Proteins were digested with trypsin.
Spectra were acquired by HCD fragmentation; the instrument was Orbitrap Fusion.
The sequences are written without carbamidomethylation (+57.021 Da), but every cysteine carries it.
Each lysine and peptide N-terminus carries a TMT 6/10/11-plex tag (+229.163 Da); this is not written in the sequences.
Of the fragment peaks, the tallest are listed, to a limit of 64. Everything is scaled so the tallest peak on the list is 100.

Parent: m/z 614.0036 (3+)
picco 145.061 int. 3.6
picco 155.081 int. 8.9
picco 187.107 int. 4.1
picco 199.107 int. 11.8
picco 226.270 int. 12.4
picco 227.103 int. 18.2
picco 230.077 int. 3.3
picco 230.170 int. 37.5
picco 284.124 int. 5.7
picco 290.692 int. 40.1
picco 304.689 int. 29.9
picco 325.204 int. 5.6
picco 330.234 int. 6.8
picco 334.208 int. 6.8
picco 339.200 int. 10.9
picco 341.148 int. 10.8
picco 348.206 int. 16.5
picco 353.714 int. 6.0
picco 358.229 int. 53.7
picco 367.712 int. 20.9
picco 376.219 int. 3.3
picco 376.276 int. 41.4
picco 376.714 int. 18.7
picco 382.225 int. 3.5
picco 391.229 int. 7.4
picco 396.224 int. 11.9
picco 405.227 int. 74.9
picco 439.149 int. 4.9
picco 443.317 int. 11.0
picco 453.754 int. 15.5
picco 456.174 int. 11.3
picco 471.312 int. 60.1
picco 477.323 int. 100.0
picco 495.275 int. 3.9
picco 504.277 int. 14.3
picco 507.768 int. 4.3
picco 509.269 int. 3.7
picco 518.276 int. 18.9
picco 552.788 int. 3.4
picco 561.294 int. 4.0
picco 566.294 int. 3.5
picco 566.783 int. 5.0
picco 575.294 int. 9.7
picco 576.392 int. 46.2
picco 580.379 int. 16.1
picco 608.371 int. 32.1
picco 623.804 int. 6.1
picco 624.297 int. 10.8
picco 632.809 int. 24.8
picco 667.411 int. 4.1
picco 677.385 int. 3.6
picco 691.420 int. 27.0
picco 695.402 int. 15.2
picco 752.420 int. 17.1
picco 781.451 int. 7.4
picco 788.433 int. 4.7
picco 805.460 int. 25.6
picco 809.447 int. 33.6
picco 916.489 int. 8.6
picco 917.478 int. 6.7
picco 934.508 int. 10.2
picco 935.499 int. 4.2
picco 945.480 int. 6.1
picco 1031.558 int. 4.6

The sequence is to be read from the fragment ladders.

For precursor m/z 614.0036 and charge 3+: neutral mass 1838.989 Da.

y fragments, read from the C-terminus, starting with one water and one proton (19.018):
y1 376.276: +357.258 = K(+229.16)
y2 477.323: +101.047 = T
y3 576.392: +99.069 = V
y4 691.420: +115.028 = D
y5 805.460: +114.040 = N
y6 934.508: +129.048 = E
y7 1031.558: +97.050 = P
Step from the final y ion to the whole peptide (MH+): 808.44 = a stretch that the mass alone does not identify

Reading from the N-terminal end, the b series starts at a proton (1.007):
b1 358.229: +357.222 = Q with the terminal +229.16
b2 471.312: +113.083 = L/I
b3 608.371: +137.059 = H
b4 695.402: +87.031 = S
b5 752.420: +57.018 = G
b6 809.447: +57.027 = G

Result: QLHSGGPENDVTK, 1838.989 Da (calculated). Caveat: nothing in these steps tells L from I.

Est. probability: 99%
Ion assignments: 145.061 = SG internal, 155.081 = GP internal, 199.107 = PE-28 internal, 227.103 = PE internal, 230.077 = ND internal, 230.170 = tag ion, 284.124 = GPE internal, 304.689 = b3(2+), 330.234 = a1, 339.200 = b4-18(2+), 348.206 = b4(2+), 358.229 = b1, 367.712 = b5-18(2+), 376.276 = y1, 376.714 = b5(2+), 396.224 = b6-18(2+), 405.227 = b6(2+), 443.317 = a2, 453.754 = b7(2+), 456.174 = PEND internal, 471.312 = b2, 477.323 = y2, 507.768 = y7-17(2+), 509.269 = b8-18(2+), 518.276 = b8(2+), 566.294 = b9-18(2+), 566.783 = b9-17(2+), 575.294 = b9(2+), 576.392 = y3, 580.379 = a3, 608.371 = b3, 623.804 = b10-18(2+), 624.297 = b10-17(2+), 632.809 = b10(2+), 667.411 = a4, 691.420 = y4, 695.402 = b4, 752.420 = b5, 781.451 = a6, 788.433 = y5-17, 805.460 = y5, 809.447 = b6, 916.489 = y6-18, 917.478 = y6-17, 934.508 = y6, 1031.558 = y7